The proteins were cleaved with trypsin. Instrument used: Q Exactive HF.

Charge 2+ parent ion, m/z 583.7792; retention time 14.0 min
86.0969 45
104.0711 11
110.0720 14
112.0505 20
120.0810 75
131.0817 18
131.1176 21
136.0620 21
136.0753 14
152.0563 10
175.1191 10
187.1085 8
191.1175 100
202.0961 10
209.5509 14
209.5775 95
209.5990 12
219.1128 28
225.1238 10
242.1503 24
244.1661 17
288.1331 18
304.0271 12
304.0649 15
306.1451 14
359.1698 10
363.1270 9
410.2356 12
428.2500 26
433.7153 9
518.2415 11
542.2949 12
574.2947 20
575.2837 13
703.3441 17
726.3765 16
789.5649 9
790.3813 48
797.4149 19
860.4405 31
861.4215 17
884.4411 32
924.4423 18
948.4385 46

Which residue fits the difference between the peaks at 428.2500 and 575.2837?
Observed difference: 147.0337. Matching residue: methionine (M) with oxidation. Residue mass: 147.0354.

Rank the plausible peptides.
  AFSASQM(ox)PSPK (prob. 99%)

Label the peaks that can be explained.
120.0810: immonium F; 191.1175: a2; 219.1128: b2; 244.1661: y2; 288.1331: b3-H2O; 306.1451: b3; 359.1698: b4-H2O; 410.2356: y4-H2O; 428.2500: y4; 575.2837: y5; 703.3441: y6; 726.3765: y7-CH4SO; 790.3813: y7; 797.4149: y8-CH4SO; 861.4215: y8; 884.4411: y9-CH4SO; 948.4385: y9

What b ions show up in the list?
b2 and b3.

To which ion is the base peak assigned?
m/z 191.1175 is due to a2, that is, the first 2 residues (AF), charge 1+, minus CO.